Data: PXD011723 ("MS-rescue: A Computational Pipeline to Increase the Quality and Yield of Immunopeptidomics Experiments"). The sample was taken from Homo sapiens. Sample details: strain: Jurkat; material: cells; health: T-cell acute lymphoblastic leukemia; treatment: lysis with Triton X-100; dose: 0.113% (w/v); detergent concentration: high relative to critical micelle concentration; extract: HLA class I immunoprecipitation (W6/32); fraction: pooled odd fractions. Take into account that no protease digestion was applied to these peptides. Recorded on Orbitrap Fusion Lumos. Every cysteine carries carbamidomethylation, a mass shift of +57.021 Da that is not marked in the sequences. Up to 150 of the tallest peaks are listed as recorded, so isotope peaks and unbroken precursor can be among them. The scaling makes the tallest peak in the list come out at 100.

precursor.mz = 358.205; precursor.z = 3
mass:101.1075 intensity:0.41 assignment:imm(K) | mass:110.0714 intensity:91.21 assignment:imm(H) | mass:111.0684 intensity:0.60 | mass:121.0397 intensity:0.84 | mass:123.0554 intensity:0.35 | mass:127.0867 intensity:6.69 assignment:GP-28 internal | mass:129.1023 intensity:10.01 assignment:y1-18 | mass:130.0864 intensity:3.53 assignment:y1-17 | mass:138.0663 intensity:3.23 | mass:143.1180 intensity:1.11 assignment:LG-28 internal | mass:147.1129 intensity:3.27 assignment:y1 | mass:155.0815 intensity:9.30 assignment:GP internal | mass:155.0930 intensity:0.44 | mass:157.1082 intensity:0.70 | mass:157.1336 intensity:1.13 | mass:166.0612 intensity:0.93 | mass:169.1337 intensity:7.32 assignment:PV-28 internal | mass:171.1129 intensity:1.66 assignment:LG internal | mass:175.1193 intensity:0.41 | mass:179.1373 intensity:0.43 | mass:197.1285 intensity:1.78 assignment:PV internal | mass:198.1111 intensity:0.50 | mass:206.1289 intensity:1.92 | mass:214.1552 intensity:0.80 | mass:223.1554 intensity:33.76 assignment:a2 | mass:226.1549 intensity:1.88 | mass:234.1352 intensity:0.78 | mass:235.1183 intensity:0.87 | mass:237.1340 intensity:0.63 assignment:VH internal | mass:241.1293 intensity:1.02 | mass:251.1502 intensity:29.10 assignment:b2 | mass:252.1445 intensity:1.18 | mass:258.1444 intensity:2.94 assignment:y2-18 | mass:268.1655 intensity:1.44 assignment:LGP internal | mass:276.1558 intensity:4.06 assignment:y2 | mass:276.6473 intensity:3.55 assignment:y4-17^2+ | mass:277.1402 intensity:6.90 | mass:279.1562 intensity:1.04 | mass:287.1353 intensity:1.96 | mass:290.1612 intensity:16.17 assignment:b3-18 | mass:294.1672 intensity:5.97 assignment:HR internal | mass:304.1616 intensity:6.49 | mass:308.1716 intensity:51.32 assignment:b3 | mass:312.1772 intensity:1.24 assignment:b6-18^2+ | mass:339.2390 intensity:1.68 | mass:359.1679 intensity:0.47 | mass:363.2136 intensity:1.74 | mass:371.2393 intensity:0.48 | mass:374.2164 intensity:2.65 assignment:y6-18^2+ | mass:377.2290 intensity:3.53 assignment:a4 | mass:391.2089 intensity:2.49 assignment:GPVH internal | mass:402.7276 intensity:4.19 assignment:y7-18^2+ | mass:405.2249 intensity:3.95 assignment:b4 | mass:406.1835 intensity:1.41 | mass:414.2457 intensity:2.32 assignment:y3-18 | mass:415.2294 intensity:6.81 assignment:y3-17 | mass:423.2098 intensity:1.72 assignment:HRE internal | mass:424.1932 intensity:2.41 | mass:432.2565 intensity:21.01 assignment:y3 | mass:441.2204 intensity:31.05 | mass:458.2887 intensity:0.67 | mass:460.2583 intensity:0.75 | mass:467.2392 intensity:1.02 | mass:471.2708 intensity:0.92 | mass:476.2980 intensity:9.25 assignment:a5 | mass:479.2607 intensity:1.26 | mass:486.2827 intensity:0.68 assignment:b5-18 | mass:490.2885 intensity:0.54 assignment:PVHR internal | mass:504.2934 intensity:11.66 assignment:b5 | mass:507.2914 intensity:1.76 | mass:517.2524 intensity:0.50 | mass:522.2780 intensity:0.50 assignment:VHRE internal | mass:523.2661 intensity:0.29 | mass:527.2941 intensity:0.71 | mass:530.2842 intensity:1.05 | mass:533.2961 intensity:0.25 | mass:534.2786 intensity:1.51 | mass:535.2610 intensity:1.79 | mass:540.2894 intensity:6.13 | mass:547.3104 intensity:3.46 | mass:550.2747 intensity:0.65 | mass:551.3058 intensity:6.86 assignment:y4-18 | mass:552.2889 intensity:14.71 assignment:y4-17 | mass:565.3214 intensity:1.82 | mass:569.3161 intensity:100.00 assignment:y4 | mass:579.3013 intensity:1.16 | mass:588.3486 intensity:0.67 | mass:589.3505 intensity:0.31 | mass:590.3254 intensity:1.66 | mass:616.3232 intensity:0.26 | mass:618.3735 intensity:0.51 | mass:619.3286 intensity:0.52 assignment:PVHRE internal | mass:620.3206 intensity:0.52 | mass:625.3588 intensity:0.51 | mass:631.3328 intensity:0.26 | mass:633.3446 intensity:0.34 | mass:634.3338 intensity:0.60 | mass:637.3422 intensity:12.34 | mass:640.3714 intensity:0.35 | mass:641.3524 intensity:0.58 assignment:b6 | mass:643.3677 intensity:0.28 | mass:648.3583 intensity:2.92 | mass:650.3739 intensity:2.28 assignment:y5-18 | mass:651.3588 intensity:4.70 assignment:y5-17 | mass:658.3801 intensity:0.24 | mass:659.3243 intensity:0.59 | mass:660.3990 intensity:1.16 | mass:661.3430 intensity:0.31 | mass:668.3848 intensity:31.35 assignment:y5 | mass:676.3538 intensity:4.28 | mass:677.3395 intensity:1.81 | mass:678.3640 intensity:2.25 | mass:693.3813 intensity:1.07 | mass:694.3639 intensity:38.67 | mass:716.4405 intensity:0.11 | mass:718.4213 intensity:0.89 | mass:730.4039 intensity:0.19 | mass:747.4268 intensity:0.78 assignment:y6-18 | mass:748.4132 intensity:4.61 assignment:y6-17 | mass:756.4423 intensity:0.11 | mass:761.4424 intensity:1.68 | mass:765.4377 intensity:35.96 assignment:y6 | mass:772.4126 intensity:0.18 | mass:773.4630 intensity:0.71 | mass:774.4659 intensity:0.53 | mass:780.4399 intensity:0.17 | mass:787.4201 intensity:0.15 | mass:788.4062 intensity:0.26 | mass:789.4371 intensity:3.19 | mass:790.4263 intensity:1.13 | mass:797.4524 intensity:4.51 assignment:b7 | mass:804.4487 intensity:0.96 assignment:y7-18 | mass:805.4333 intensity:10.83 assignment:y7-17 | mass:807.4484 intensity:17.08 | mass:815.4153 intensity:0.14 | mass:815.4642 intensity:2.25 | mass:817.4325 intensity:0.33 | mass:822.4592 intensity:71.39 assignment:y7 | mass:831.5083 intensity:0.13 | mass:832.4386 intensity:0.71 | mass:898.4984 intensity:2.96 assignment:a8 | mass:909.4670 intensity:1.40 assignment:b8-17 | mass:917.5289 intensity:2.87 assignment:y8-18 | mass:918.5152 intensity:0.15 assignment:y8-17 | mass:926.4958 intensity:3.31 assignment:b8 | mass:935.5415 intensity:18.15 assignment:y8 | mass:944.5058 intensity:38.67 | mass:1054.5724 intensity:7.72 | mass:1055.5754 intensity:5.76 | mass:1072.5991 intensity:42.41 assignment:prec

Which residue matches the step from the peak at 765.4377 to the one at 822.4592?
Gap 57.0215: glycine (G), residue mass 57.0215.

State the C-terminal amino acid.
K, lysine.

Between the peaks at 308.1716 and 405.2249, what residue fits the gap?
The peaks are 97.0533 apart, matching proline (P) with residue mass 97.0528.

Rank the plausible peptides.
HLGPVHREK (0.99)

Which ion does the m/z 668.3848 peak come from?
The peak at m/z 668.3848 belongs to y5, i.e. the last 5 residues (VHREK), charge 1+.

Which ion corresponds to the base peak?
m/z 569.3161 represents y4, namely the last 4 residues (HREK), charge 1+.

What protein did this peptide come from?
Nck-associated protein 1-like (NCKAP1L, P55160), residues 73 to 81.